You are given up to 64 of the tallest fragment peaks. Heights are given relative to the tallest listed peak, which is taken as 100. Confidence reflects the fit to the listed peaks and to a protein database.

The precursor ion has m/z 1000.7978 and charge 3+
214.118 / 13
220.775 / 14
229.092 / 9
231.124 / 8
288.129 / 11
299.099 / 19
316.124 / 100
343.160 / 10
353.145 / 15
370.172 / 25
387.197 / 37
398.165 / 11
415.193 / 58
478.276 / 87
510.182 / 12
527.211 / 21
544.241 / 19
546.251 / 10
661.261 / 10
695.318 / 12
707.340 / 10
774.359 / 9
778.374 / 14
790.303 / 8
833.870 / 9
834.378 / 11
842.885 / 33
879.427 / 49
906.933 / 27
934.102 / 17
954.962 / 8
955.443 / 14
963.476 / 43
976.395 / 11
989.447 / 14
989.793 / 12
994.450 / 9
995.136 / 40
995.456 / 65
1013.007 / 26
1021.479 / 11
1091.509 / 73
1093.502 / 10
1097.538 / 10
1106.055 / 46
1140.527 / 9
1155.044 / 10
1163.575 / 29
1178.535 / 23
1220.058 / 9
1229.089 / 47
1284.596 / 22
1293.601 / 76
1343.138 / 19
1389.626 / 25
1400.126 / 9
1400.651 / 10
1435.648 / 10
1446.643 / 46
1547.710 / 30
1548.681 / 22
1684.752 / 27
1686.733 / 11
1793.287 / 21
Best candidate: SNNVEMDWVLKHTGPNSPDTANDGFVR - 99%
PTMs: none; Elemental formula: C128H194N38O44S; Calculated mass: 2999.3832 Da; Observed mass: 2999.372 Da
Fragment assignments:
214.118 / 13 <internal-NV>
220.775 / 14 <unassigned>
229.092 / 9 <internal-NN>
231.124 / 8 <unassigned>
288.129 / 11 <a3>
299.099 / 19 <b3-NH3>
316.124 / 100 <b3>
343.160 / 10 <internal-NVE>
353.145 / 15 <unassigned>
370.172 / 25 <internal-TGPN>
387.197 / 37 <a4>
398.165 / 11 <b4-NH3>
415.193 / 58 <b4>
478.276 / 87 <y4>
510.182 / 12 <unassigned>
527.211 / 21 <b5-NH3>
544.241 / 19 <b5>
546.251 / 10 <y10(2+)>
661.261 / 10 <unassigned>
695.318 / 12 <y13(2+)>
707.340 / 10 <y6>
774.359 / 9 <y15(2+)>
778.374 / 14 <y7>
790.303 / 8 <b7>
833.870 / 9 <y16-H2O(2+)>
834.378 / 11 <y16-NH3(2+)>
842.885 / 33 <y16(2+)>
879.427 / 49 <y8>
906.933 / 27 <y17(2+)>
934.102 / 17 <unassigned>
954.962 / 8 <y18-NH3(2+)>
955.443 / 14 <b17(2+)>
963.476 / 43 <y18(2+)>
976.395 / 11 <b8>
989.447 / 14 <unassigned>
989.793 / 12 <unassigned>
994.450 / 9 <y9>
995.136 / 40 <precursor-NH3(3+)>
995.456 / 65 <b18-NH3(2+)>
1013.007 / 26 <y19(2+)>
1021.479 / 11 <unassigned>
1091.509 / 73 <y10>
1093.502 / 10 <unassigned>
1097.538 / 10 <y20-NH3(2+)>
1106.055 / 46 <y20(2+)>
1140.527 / 9 <unassigned>
1155.044 / 10 <y21-NH3(2+)>
1163.575 / 29 <y21(2+)>
1178.535 / 23 <y11>
1220.058 / 9 <y22-H2O(2+)>
1229.089 / 47 <y22(2+)>
1284.596 / 22 <y23-H2O(2+)>
1293.601 / 76 <y23(2+)>
1343.138 / 19 <y24(2+)>
1389.626 / 25 <y13>
1400.126 / 9 <unassigned>
1400.651 / 10 <unassigned>
1435.648 / 10 <unassigned>
1446.643 / 46 <y14>
1547.710 / 30 <y15>
1548.681 / 22 <unassigned>
1684.752 / 27 <y16>
1686.733 / 11 <unassigned>
1793.287 / 21 <unassigned>

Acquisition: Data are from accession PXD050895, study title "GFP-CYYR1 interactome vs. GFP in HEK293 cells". Species of origin: Homo sapiens. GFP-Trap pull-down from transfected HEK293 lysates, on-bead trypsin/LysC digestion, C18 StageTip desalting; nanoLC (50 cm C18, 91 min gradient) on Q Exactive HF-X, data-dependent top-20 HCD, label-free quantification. Sample details: strain: HEK293; material: cell lysate; extract: GFP-Trap affinity pull-down. Cleavage enzyme: trypsin. Peptides were fragmented with HCD and the spectra were recorded on Q Exactive HF-X.